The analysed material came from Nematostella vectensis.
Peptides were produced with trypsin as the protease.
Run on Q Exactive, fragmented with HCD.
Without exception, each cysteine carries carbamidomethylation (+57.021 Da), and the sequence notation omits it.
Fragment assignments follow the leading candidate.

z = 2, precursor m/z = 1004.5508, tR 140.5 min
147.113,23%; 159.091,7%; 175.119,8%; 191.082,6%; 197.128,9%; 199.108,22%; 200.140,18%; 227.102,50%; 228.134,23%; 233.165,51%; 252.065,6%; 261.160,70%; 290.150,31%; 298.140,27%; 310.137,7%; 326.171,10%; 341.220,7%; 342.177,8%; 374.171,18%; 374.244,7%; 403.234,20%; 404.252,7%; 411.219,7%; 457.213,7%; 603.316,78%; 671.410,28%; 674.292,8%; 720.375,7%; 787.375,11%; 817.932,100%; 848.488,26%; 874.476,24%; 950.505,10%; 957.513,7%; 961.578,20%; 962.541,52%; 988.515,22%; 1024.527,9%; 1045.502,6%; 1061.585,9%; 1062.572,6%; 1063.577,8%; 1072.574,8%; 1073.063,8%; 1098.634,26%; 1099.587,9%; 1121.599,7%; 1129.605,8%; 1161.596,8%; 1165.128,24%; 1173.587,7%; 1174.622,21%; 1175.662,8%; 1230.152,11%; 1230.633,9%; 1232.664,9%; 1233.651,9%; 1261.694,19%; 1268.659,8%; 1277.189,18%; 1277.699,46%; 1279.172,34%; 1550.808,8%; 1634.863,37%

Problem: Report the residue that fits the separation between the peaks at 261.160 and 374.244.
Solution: The spacing comes out at 113.084. That corresponds to leucine or isoleucine (L/I), residue mass 113.084.

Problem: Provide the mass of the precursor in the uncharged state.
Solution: The expression (m/z − 1.00728) × 2 evaluates to 2007.087 Da.

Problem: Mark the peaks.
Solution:
| m/z | ion |
|---|---|
| 147.113 | y1 |
| 233.165 | a2 |
| 261.160 | b2 |
| 374.171 | PEF internal |
| 374.244 | b3 |
| 404.252 | y4 |
| 674.292 | PEFYH internal |
| 787.375 | PEFYHI internal |
| 817.932 | y14^2 |
| 848.488 | y8 |
| 874.476 | y15^2 |
| 961.578 | y9 |
| 1098.634 | y10 |
| 1261.694 | y11 |
| 1634.863 | y14 |

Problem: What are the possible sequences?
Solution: FLLPEFYHITVMLSGIK
Est. probability: 99%

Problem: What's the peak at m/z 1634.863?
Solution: At m/z 1634.863: y14, corresponding to the last 14 residues (PEFYHITVMLSGIK), charge 1+.

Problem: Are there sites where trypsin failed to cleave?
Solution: None present.